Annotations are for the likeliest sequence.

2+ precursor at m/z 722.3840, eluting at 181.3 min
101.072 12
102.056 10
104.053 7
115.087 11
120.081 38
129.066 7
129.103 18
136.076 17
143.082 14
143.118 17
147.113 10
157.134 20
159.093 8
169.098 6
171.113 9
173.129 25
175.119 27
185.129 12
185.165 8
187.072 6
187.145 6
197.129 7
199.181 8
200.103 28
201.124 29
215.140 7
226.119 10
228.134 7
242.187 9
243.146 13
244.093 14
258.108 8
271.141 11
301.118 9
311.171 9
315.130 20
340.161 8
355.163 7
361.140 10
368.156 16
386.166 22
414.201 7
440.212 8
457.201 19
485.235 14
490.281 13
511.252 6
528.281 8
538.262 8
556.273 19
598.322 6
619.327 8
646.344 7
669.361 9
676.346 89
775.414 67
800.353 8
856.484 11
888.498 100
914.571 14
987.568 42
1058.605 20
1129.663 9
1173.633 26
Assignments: [(175.119, "y1 +R"), (490.281, "y4 +ALM"), (619.327, "y5 +E"), (676.346, "y6 +G"), (775.414, "y7 +V"), (888.498, "y8 +L"), (987.568, "y9 +V"), (1058.605, "y10 +A"), (1173.633, "y11 +D"), (143.082, "b2 +AA"), (200.103, "b3 +G"), (271.141, "b4 +A"), (386.166, "b5 +D"), (457.201, "b6 +A"), (556.273, "b7 +V"), (669.361, "b8 +L"), (368.156, "b5-H2O"), (538.262, "b7-H2O"), (115.087, "a2"), (243.146, "a4"), (528.281, "a7"), (101.072, "internal AG-CO"), (129.066, "internal AG"), (143.118, "internal AV-CO"), (157.134, "internal AL-CO"), (171.113, "internal AV"), (185.129, "internal AL"), (187.072, "internal AD"), (244.093, "internal GAD"), (258.108, "internal ADA"), (315.130, "internal AGAD"), (102.056, "immonium E"), (104.053, "immonium M")]
Leading candidate: AAGADAVLVGEALMR
P(correct): 99%
Other candidates: n/a
Calculated mass: 1442.7551 Da
Precursor neutral mass: 1442.753 Da
Residues the ladder does not order: A12-M14

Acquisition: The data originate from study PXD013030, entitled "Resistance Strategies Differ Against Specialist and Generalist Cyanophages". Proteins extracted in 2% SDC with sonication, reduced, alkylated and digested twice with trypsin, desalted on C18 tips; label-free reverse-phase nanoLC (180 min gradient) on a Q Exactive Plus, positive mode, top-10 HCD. Experimental condition: organism: Synechococcus; treatment: cyanophage infection. Protease for the digest: trypsin. Fragmentation | HCD.